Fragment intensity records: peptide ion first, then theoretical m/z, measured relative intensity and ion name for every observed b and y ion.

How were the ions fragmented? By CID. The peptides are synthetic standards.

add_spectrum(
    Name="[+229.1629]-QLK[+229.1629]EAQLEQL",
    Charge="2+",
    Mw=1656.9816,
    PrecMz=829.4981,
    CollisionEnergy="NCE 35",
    peaks=[
    (358.229, 40, "b1"),
    (471.313, 30, "b2"),
    (514.829, 50, "b5 2+"),
    (578.858, 340, "b6 2+"),
    (630.346, 10, "y5"),
    (635.400, 320, "b7 2+"),
    (650.887, 20, "y9 2+"),
    (699.922, 859, "b8 2+"),
    (701.383, 80, "y6"),
    (763.951, 999, "b9 2+"),
    (957.613, 70, "b4"),
    (1028.651, 70, "b5"),
    (1156.709, 70, "b6"),
    (1187.683, 40, "y8"),
    (1269.793, 50, "b7"),
    (1300.767, 30, "y9"),
    (1398.836, 60, "b8")
]
)

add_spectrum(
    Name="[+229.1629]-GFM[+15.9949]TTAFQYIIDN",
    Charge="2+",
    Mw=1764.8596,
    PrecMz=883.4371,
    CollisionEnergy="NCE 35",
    peaks=[
    (361.172, 250, "y3"),
    (434.260, 31, "b2"),
    (474.256, 187, "y4"),
    (581.295, 62, "b3"),
    (637.319, 187, "y5"),
    (682.343, 250, "b4"),
    (765.378, 187, "y6"),
    (783.391, 281, "b5"),
    (854.428, 999, "b6"),
    (912.446, 156, "y7"),
    (983.483, 94, "y8"),
    (1001.496, 281, "b7"),
    (1129.555, 312, "b8"),
    (1185.579, 31, "y10"),
    (1292.618, 156, "b9"),
    (1405.702, 219, "b10")
]
)

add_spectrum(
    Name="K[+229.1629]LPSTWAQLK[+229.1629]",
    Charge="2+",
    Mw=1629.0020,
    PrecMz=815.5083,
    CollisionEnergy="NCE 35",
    peaks=[
    (376.276, 999, "y1"),
    (471.349, 611, "b2"),
    (488.295, 35, "y6 2+"),
    (489.360, 306, "y2"),
    (507.303, 24, "b7 2+"),
    (531.811, 12, "y7 2+"),
    (568.402, 35, "b3"),
    (571.332, 752, "b8 2+"),
    (580.337, 12, "y8 2+"),
    (617.418, 212, "y3"),
    (627.874, 35, "b9 2+"),
    (636.879, 12, "y9 2+"),
    (655.434, 35, "b4"),
    (688.456, 282, "y4"),
    (756.482, 165, "b5"),
    (874.535, 106, "y5"),
    (942.561, 82, "b6"),
    (1013.598, 118, "b7"),
    (1062.615, 24, "y7"),
    (1141.657, 118, "b8"),
    (1159.667, 411, "y8"),
    (1254.741, 752, "b9"),
    (1272.751, 270, "y9")
]
)

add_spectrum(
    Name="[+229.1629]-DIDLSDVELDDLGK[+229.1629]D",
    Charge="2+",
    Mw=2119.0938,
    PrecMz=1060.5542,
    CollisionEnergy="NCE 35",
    peaks=[
    (345.197, 130, "b1"),
    (458.281, 40, "b2"),
    (491.303, 70, "y2"),
    (548.324, 120, "y3"),
    (573.308, 310, "b3"),
    (616.832, 10, "y9 2+"),
    (661.408, 689, "y4"),
    (674.346, 10, "y10 2+"),
    (686.392, 250, "b4"),
    (717.862, 30, "y11 2+"),
    (773.424, 200, "b5"),
    (774.404, 80, "y12 2+"),
    (776.435, 669, "y5"),
    (888.451, 999, "b6"),
    (891.462, 250, "y6"),
    (987.520, 250, "b7"),
    (994.035, 909, "b14 2+"),
    (1004.546, 669, "y7"),
    (1116.562, 330, "b8"),
    (1133.589, 220, "y8"),
    (1229.646, 160, "b9"),
    (1232.657, 639, "y9"),
    (1344.673, 450, "b10"),
    (1347.684, 170, "y10"),
    (1434.716, 250, "y11"),
    (1459.700, 450, "b11"),
    (1547.800, 180, "y12"),
    (1572.784, 60, "b12"),
    (1629.806, 50, "b13"),
    (1662.827, 30, "y13"),
    (1775.911, 60, "y14")
]
)

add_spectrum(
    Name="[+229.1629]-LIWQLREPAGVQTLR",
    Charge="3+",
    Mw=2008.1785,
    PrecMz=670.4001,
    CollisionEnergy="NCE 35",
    peaks=[
    (288.203, 20, "y2"),
    (337.203, 20, "y6 2+"),
    (343.254, 200, "b1"),
    (389.251, 30, "y3"),
    (421.248, 70, "y8 2+"),
    (456.338, 260, "b2"),
    (517.309, 70, "y4"),
    (520.334, 300, "b6 2+"),
    (563.820, 70, "y10 2+"),
    (584.856, 500, "b7 2+"),
    (616.378, 30, "y5"),
    (620.362, 100, "y11 2+"),
    (633.382, 90, "b8 2+"),
    (642.418, 150, "b3"),
    (673.399, 30, "y6"),
    (684.391, 90, "y12 2+"),
    (697.411, 410, "b10 2+"),
    (744.436, 100, "y7"),
    (746.945, 440, "b11 2+"),
    (770.476, 300, "b4"),
    (777.431, 290, "y13 2+"),
    (810.975, 629, "b12 2+"),
    (833.973, 569, "y14 2+"),
    (841.489, 999, "y8"),
    (861.499, 480, "b13 2+"),
    (883.560, 110, "b5"),
    (918.041, 380, "b14 2+"),
    (970.532, 230, "y9"),
    (1039.661, 20, "b6"),
    (1168.704, 20, "b7"),
    (1492.884, 20, "b11")
]
)

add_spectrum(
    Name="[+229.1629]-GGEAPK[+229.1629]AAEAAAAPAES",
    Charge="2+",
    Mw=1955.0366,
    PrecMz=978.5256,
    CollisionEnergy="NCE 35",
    peaks=[
    (403.182, 50, "y4"),
    (473.256, 20, "b3"),
    (474.219, 20, "y5"),
    (544.293, 20, "b4"),
    (545.257, 10, "y6"),
    (570.843, 30, "b8 2+"),
    (616.294, 20, "y7"),
    (635.364, 60, "b9 2+"),
    (641.346, 20, "b5"),
    (658.356, 10, "y12 2+"),
    (670.882, 190, "b10 2+"),
    (687.331, 30, "y8"),
    (706.401, 330, "b11 2+"),
    (706.883, 70, "y13 2+"),
    (741.919, 629, "b12 2+"),
    (742.401, 180, "y14 2+"),
    (777.438, 999, "b13 2+"),
    (806.923, 50, "y15 2+"),
    (816.373, 40, "y9"),
    (825.964, 50, "b14 2+"),
    (835.433, 30, "y16 2+"),
    (861.483, 120, "b15 2+"),
    (887.411, 60, "y10"),
    (926.004, 749, "b16 2+"),
    (998.604, 30, "b6"),
    (1069.641, 40, "b7"),
    (1140.678, 40, "b8"),
    (1269.720, 20, "b9"),
    (1315.706, 10, "y12"),
    (1340.757, 50, "b10"),
    (1411.795, 30, "b11"),
    (1412.758, 20, "y13"),
    (1482.832, 50, "b12"),
    (1483.795, 30, "y14"),
    (1553.869, 130, "b13")
]
)

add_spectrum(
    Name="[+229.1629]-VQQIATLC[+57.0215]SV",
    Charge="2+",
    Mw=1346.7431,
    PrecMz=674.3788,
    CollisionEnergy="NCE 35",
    peaks=[
    (205.118, 10, "y2"),
    (329.239, 30, "b1"),
    (365.149, 579, "y3"),
    (457.297, 20, "b2"),
    (478.233, 150, "y4"),
    (579.281, 220, "y5"),
    (585.356, 130, "b3"),
    (650.318, 170, "y6"),
    (698.440, 220, "b4"),
    (763.402, 50, "y7"),
    (769.477, 370, "b5"),
    (870.525, 300, "b6"),
    (891.460, 20, "y8"),
    (983.609, 999, "b7"),
    (1019.519, 20, "y9"),
    (1143.639, 80, "b8")
]
)

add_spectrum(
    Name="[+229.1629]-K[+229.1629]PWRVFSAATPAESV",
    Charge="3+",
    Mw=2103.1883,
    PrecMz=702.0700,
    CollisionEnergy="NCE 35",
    peaks=[
    (205.118, 10, "y2"),
    (502.251, 120, "y5"),
    (587.428, 20, "b1"),
    (603.298, 30, "y6"),
    (636.903, 20, "b6 2+"),
    (674.336, 60, "y7"),
    (680.419, 30, "b7 2+"),
    (684.481, 20, "b2"),
    (715.937, 20, "b8 2+"),
    (751.456, 160, "b9 2+"),
    (801.980, 999, "b10 2+"),
    (886.025, 360, "b12 2+"),
    (950.546, 679, "b13 2+"),
    (994.062, 70, "b14 2+")
]
)